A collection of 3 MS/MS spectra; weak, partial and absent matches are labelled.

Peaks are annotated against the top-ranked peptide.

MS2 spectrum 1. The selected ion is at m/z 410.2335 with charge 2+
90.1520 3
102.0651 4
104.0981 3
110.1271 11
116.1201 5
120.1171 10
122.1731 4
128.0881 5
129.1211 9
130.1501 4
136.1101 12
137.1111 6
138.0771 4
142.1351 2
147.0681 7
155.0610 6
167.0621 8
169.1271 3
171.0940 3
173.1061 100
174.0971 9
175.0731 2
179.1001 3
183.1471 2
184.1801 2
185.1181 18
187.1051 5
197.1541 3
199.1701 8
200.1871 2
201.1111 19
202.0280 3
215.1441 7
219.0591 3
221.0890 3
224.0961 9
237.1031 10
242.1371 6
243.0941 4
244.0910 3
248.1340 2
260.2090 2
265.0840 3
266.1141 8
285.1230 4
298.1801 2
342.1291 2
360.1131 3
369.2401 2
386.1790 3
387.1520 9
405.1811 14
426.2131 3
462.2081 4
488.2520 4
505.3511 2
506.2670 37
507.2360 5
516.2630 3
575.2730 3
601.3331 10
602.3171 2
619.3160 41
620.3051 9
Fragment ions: no ion series assigned
Top candidate: unidentified
Neutral mass: 818.452 Da

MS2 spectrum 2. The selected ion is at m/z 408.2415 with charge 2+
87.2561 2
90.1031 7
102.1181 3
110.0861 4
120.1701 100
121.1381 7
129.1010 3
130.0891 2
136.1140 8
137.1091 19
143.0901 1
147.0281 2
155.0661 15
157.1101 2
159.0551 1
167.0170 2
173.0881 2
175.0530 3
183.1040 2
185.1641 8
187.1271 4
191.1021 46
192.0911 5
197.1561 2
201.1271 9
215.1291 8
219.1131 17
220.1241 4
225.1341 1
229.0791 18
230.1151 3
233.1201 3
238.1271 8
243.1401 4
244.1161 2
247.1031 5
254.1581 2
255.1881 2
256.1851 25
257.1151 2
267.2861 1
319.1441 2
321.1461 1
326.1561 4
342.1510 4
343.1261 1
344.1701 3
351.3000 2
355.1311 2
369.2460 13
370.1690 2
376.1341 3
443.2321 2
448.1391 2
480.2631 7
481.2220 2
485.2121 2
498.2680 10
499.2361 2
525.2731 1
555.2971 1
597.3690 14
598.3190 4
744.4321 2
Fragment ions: no ion series assigned
Top candidate: unidentified
Neutral mass: 814.468 Da

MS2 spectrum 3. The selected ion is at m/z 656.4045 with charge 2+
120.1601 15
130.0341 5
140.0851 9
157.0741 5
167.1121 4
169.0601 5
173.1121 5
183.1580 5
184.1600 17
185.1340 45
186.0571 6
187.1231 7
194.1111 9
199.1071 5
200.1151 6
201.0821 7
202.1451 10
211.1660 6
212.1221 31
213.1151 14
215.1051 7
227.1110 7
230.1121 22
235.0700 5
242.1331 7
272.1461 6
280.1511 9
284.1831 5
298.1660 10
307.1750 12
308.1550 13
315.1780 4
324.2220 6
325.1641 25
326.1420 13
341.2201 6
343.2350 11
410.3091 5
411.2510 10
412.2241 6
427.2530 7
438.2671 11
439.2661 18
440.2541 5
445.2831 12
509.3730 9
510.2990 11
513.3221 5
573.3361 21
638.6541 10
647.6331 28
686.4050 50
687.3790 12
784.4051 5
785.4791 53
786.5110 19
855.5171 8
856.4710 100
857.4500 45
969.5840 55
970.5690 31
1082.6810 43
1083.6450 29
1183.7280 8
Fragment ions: y1 at 185.1340 | y3 at 445.2831 | y4 at 573.3361 | y5 at 686.4050 | y6 at 785.4791 | y8 at 969.5840 | y9 at 1082.6810 | y10 at 1183.7280 | b2 at 230.1121 | y1-H2O at 167.1121 | b4-H2O at 438.2671 | b4-NH3 at 439.2661 | b5-NH3 at 510.2990
Top candidate: QTLLAVLQFLR(+10.01)
Conf.: very high, 99%
Theoretical neutral mass: 1310.7950 Da
Backbone bonds with an ion: 8 of 10
Neutral mass: 1310.794 Da
Order not shown by the fragments: L4-A5, F9-L10

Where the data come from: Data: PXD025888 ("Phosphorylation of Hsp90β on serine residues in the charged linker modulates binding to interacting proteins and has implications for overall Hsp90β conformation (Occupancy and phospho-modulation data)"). Sample organism: Homo sapiens. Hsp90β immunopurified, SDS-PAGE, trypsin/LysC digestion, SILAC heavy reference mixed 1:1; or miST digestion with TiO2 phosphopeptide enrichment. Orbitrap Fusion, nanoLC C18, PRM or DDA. Instrument: Orbitrap Fusion.